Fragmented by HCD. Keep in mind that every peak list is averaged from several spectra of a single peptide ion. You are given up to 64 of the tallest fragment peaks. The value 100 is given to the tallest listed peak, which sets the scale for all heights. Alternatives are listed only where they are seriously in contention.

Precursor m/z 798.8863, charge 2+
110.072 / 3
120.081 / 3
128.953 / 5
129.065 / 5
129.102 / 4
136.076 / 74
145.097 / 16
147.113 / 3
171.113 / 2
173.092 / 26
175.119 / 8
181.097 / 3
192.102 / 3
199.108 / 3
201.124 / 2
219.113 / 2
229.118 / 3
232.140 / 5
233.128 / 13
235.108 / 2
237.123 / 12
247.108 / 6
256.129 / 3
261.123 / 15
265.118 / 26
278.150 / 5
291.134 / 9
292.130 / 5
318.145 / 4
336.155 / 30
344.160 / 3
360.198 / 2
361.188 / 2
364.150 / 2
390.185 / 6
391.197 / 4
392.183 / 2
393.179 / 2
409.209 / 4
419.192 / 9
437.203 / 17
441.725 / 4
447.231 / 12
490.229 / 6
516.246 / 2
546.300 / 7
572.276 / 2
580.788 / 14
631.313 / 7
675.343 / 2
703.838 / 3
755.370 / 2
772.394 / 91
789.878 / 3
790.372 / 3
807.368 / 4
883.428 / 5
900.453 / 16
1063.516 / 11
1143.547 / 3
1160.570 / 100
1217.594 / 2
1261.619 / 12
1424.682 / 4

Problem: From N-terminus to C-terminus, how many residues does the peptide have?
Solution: It has 14 residues.

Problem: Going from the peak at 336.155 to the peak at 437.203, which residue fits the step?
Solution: The peaks are 101.048 apart, matching threonine (T) with residue mass 101.048.

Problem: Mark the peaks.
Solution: 175.119 is y1 | 232.140 is y2 | 360.198 is y3 | 447.231 is y4 | 546.300 is y5 | 675.343 is y6 | 772.394 is y7 | 900.453 is y8 | 1063.516 is y9 | 1160.570 is y10 | 580.788 is y10++ | 1261.619 is y11 | 631.313 is y11++ | 1424.682 is y12 | 173.092 is b2 | 336.155 is b3 | 437.203 is b4 | 755.370 is y7-NH3 | 883.428 is y8-NH3 | 441.725 is y8-H2O++ | 1143.547 is y10-NH3 | 572.276 is y10-NH3++ | 703.838 is y12-H2O++ | 318.145 is b3-H2O | 419.192 is b4-H2O | 516.246 is b5-H2O | 807.368 is b7-H2O | 145.097 is a2 | 409.209 is a4 | 789.878 is parent-H2O++ | 790.372 is parent-NH3++ | 171.113 is internal TP-CO | 181.097 is internal TP-H2O | 199.108 is internal TP | 201.124 is internal EV-CO | 229.118 is internal EV | 233.128 is internal PY-CO | 235.108 is internal AY | 237.123 is internal YT-CO | 247.108 is internal YT-H2O | 261.123 is internal PY | 265.118 is internal YT | 292.130 is internal YQ | 490.229 is internal TPYQ | 136.076 is imm(Y)

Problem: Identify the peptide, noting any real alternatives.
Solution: TAYTPYQPEVSQGR [99%]